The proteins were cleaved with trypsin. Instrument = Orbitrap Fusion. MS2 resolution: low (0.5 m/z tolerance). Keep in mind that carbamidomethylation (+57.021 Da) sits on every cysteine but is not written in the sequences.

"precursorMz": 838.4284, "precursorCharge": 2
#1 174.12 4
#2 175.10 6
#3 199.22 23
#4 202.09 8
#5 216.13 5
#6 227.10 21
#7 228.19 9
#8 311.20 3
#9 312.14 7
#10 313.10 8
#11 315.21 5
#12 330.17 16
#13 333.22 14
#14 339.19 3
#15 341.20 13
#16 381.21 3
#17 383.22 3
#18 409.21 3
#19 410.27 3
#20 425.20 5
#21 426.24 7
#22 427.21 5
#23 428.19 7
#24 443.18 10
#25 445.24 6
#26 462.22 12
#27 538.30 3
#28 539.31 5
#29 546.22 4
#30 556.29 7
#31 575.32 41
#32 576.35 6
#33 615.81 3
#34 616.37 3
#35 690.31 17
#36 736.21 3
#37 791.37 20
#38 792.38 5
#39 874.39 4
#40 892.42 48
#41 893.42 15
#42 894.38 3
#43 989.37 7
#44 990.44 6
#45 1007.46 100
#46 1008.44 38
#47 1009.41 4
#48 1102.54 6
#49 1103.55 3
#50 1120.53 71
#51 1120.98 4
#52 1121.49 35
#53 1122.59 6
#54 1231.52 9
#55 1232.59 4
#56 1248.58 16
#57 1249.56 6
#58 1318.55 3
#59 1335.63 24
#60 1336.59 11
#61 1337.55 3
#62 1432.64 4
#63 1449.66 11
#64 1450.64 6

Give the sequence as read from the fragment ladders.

The precursor, m/z 838.4284 with charge state 2+, has neutral mass 1674.842 Da.

y fragments, read from the C-terminus, starting with one water and one proton (19.018):
y1 175.10: +156.08 = R
y3 333.22: +158.12 = tentatively A + S, or G + T, order unknown
y4 462.22: +129.00 = E
y5 575.32: +113.10 = L/I
y6 690.31: +114.99 = D
y7 791.37: +101.06 = T
y8 892.42: +101.05 = T
y9 1007.46: +115.04 = D
y10 1120.53: +113.07 = L/I
y11 1248.58: +128.05 = K/Q
y12 1335.63: +87.05 = S
y13 1449.66: +114.03 = N
Subtracting the last y ion from MH+: 226.19 = tentatively E + P, or L/I + L/I, order unknown

Stepping through the b ions from the N-terminus, beginning from a proton (1.007):
b2 227.10: +226.09 = tentatively E + P, or L/I + L/I, order unknown
b3 341.20: +114.10 = N
b4 428.19: +86.99 = S
b5 556.29: +128.10 = K/Q

These singly charged ions give only part of the sequence: [gap 226.09]NS(K/Q)LDTTDLE[gap 158.12]R. Any L could be I.

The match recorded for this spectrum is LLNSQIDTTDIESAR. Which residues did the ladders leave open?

- LL: calculated 226.168, observed 226.09
- SA: calculated 158.069, observed 158.12
Peptide mass: 1674.842 Da (calculated).

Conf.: confident, 99%
Fragment assignments: {"175.10": "y1", "199.22": "a2", "227.10": "b2", "315.21": "y3-H2O", "333.22": "y3", "341.20": "b3", "428.19": "b4", "445.24": "y4-NH3", "462.22": "y4", "538.30": "b5-H2O", "539.31": "b5-NH3", "556.29": "b5", "575.32": "y5", "576.35": "y5+i", "615.81": "y11-H2O^2", "690.31": "y6", "791.37": "y7", "792.38": "y7+i", "874.39": "y8-H2O", "892.42": "y8", "893.42": "y8+i", "989.37": "y9-H2O", "1007.46": "y9", "1008.44": "y9+i", "1102.54": "y10-H2O", "1120.53": "y10", "1231.52": "y11-NH3", "1232.59": "y11-NH3+i", "1248.58": "y11", "1249.56": "y11+i", "1318.55": "y12-NH3", "1335.63": "y12", "1336.59": "y12+i", "1432.64": "y13-NH3", "1449.66": "y13", "1450.64": "y13+i"}